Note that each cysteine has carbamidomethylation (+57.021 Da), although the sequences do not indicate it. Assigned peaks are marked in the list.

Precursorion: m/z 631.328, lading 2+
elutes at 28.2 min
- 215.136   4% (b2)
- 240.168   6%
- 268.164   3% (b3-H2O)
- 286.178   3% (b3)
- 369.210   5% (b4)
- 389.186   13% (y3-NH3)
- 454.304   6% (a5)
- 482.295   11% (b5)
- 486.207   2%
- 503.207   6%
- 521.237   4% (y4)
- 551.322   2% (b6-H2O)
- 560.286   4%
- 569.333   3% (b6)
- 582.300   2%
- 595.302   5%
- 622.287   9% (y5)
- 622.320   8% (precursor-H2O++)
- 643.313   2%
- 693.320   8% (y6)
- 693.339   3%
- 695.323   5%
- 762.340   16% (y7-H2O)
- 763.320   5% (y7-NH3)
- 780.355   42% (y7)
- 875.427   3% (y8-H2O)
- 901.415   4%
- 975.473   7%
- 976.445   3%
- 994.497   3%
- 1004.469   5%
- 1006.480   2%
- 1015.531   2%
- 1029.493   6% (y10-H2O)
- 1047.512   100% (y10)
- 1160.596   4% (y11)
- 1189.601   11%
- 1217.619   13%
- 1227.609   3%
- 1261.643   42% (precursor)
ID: TLAT(-h2o)ISATDQMK
Certainty: 0.70
Other candidates: TLATIS(-h2o)ATDQMK - 0.10; another sequence or form - 0.20
Neutral mass: 1260.641 Da

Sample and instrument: organism=Caulobacter vibrioides NA1000. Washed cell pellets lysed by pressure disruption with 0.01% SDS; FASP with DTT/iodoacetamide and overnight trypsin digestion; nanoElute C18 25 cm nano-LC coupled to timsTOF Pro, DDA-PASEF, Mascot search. Sample details: strain: NA1000; material: whole cells. The digest was prepared with trypsin. Mass spectrometer used: timsTOF Pro.